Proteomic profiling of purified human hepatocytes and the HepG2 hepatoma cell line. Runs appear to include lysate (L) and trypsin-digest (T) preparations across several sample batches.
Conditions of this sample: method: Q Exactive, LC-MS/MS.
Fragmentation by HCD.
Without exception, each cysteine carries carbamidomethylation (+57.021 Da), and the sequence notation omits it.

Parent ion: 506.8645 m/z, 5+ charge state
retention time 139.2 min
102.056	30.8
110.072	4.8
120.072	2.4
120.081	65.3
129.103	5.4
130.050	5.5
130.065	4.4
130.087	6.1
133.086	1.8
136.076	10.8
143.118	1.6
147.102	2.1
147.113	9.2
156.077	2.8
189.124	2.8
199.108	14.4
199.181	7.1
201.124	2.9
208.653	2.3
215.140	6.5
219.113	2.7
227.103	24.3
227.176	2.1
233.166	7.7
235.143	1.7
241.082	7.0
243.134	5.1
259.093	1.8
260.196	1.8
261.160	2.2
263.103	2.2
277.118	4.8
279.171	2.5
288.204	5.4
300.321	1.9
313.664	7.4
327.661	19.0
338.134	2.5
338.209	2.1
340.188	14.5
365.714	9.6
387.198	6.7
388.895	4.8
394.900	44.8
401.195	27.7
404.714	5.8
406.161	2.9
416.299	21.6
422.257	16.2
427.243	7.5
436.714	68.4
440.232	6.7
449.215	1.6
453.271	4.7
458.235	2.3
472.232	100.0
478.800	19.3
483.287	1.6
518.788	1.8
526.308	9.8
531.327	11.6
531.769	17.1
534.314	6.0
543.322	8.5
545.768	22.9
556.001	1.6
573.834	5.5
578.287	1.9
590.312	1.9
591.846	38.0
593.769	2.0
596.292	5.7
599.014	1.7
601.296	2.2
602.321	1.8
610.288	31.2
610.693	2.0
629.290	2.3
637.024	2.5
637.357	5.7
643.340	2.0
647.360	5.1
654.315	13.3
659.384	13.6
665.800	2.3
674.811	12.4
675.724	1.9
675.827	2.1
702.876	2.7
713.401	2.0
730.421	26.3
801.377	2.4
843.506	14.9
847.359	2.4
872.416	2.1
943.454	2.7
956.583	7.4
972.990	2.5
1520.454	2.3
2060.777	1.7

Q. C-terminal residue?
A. Lysine, K.

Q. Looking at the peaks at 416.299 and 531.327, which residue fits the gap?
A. Gap 115.028: aspartate (D), residue mass 115.027.

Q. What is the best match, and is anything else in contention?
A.
  M[Oxidation]VRGGHFAAFEEPELLAQDIRK | 99%

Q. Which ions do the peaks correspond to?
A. imm. E at 102.056; imm. H at 110.072; imm. F at 120.081; y1-H2O at 129.103; y1-NH3 at 130.087; y1 at 147.113; internal-EP-CO at 199.108; internal-LL-CO at 199.181; y3^2+ at 208.653; internal-EL-CO at 215.140; a2 at 219.113; internal-EP at 227.103; internal-LL at 227.176; internal-EE-H2O at 241.082; internal-EL at 243.134; internal-EE at 259.093; internal-FE at 277.118; b6^2+ at 327.661; internal-PEL at 340.188; y6^2+ at 365.714; y10^3+ at 394.900; b7^2+ at 401.195; internal-FEE at 406.161; y3 at 416.299; y7^2+ at 422.257; b8^2+ at 436.714; internal-PELL at 453.271; b9^2+ at 472.232; y8^2+ at 478.800; y4 at 531.327; y9-H2O^2+ at 534.314; y9^2+ at 543.322; b10^2+ at 545.768; y10^2+ at 591.846; b11^2+ at 610.288; y11-H2O^2+ at 647.360; b6 at 654.315; y5 at 659.384; b12-H2O^2+ at 665.800; b12^2+ at 674.811; y6-NH3 at 713.401; y6 at 730.421; b7 at 801.377; y7 at 843.506; b8 at 872.416; b9 at 943.454; y8 at 956.583

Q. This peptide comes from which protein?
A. Epoxide hydrolase 1 (EPHX1, P07099), residues 426 to 447.

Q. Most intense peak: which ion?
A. m/z 472.232 is assigned as b9^2+, that is, the first 9 residues (MVRGGHFAA), charge 2+.

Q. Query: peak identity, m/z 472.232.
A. The identity of the m/z 472.232 peak is b9^2+: the first 9 residues (MVRGGHFAA), charge 2+.

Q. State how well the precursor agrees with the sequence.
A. The theoretical m/z is 506.8632, which gives an error of +2.5 ppm.